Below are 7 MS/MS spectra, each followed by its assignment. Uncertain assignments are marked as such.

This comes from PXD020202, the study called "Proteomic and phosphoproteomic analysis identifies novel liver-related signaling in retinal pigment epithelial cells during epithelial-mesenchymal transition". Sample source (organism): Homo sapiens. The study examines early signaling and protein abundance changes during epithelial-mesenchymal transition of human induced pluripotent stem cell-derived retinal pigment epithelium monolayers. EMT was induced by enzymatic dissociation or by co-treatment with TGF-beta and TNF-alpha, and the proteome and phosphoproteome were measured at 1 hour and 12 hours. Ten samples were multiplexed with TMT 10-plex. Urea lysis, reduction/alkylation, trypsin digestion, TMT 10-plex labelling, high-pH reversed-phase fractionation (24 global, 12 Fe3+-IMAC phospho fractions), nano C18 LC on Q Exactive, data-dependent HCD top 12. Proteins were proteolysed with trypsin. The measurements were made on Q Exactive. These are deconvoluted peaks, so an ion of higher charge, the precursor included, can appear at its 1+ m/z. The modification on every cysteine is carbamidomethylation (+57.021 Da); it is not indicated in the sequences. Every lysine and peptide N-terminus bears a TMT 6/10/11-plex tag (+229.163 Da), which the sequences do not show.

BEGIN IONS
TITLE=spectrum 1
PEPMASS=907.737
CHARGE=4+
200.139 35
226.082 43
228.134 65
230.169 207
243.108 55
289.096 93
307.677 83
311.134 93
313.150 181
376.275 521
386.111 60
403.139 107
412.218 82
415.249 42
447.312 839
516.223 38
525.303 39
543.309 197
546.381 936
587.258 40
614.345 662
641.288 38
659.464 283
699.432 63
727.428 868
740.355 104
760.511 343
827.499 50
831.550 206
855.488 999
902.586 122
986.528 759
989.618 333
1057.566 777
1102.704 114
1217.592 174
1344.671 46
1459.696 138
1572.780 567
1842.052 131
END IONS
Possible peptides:
* ANQAIQMACQNLVDPGSSPSQVLSAATIVAK (confidence 0.99)
Matched intensity: 95% | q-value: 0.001 | Order not fixed by the main ion series: A1-N2, Q10-N11, V13-D14, P15-V22
Peak identities:
ion	m/z
b(6)	855.488
y(3)	546.381
b(5)	727.428
y(2)	447.312
b(8)	1057.566
b(7)	986.528
b(4)	614.345
b(12)	1572.780
y(1)	376.275
y(5)	760.511
y(8)	989.618
y(4)	659.464
whole tag	230.169
y(6)	831.550
b(3)	543.309
int(PSQ)	313.150
b(9)	1217.592
b(11)	1459.696
y(17)	1842.052
y(7)	902.586
y(9)	1102.704
int(CQN)	403.139
int(CQ)	289.096
int(PSQV)	412.218
int(NL)	228.134
a(5)	699.432
int(NQ)	243.108
b(2)	415.249
b(3)-18	525.303
int(CQNL)	516.223
int(NL-28)	200.139

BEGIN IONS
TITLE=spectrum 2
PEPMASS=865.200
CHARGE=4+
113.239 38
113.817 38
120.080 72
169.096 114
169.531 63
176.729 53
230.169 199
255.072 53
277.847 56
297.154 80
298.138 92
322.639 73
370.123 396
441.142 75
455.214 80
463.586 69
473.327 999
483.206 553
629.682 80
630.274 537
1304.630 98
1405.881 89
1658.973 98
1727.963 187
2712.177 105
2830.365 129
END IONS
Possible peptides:
* S[+79.9663]NQYYSKIM[+15.9949]ENDDLESKRPK (confidence 0.20)
* SNQY[+79.9663]YSKIM[+15.9949]ENDDLESKRPK (confidence 0.15)
* SNQYY[+79.9663]SKIM[+15.9949]ENDDLESKRPK (confidence 0.10)
* SNQYYS[+79.9663]KIM[+15.9949]ENDDLESKRPK (confidence 0.05)
Peak identities, taking the likeliest candidate:
ion	m/z
y(2)	473.327
whole tag	230.169

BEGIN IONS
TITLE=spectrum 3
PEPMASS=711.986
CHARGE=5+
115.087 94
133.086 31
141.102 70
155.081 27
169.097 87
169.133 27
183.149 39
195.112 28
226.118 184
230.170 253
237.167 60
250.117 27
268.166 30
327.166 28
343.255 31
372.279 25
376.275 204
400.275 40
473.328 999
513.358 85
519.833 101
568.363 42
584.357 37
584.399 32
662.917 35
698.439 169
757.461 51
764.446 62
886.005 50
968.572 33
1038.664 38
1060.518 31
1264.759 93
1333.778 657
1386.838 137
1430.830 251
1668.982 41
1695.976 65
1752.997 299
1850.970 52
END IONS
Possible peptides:
* GLLAQGLRPES[+79.9663]PPPAGPLLNGAPAGESPQPK at M+1 (confidence 0.90)
Matched intensity: 86% | Order not fixed by the main ion series: G1-L2, Q5-R8, S11-G16, P17-S27, P28-Q29
Peak identities:
ion	m/z
y(2)	473.328
b(11)-98	1333.778
b(16)-98	1752.997
whole tag	230.170
b(12)-98	1430.830
y(1)	376.275
int(PQ)	226.118
y(4)	698.439
b(8)^2	519.833
b(10)	1264.759
int(PA)	169.097
b(3)	513.358
int(PA-28)	141.102
b(15)-98	1695.976
b(13)-98^2	764.446
y(2)^2	237.167
b(16)	1850.970
b(9)^2	568.363
b(2)	400.275
b(8)	1038.664
y(3)-17	584.357
b(4)	584.399
int(GPL)	268.166
int(PP)	195.112
int(GP)	155.081
a(2)	372.279

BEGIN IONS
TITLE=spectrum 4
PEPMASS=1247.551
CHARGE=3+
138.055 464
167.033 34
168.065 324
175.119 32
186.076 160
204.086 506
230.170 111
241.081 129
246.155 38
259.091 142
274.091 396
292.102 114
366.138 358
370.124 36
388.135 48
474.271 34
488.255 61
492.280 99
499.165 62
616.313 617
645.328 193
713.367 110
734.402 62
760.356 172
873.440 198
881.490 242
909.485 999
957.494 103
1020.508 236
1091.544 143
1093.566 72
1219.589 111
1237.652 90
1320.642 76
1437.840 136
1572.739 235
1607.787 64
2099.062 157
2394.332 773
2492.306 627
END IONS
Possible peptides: unidentified

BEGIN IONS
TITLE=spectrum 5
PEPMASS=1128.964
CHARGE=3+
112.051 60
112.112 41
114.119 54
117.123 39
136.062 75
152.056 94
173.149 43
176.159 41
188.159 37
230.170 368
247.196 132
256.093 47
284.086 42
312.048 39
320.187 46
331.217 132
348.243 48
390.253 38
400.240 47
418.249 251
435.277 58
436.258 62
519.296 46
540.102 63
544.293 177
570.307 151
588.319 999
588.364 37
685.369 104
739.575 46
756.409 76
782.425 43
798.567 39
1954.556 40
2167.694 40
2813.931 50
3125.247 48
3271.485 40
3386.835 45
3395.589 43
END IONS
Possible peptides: none found

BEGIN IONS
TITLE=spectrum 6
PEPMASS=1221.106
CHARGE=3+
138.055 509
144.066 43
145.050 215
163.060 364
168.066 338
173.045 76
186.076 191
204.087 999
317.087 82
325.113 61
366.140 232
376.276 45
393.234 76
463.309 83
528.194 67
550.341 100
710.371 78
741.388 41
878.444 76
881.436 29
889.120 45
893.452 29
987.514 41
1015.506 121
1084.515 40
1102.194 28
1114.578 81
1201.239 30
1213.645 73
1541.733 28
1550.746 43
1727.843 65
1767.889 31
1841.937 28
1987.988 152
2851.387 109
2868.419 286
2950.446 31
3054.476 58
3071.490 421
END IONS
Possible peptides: unknown

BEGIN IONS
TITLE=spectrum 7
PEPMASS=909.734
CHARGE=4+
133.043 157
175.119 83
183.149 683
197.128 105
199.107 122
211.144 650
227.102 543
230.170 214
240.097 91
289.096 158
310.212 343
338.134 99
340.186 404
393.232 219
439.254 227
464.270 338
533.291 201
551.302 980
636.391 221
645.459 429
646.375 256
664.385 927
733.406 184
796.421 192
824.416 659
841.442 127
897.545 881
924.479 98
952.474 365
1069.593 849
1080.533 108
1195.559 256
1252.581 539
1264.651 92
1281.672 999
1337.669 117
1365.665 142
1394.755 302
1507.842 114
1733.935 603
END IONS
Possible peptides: unknown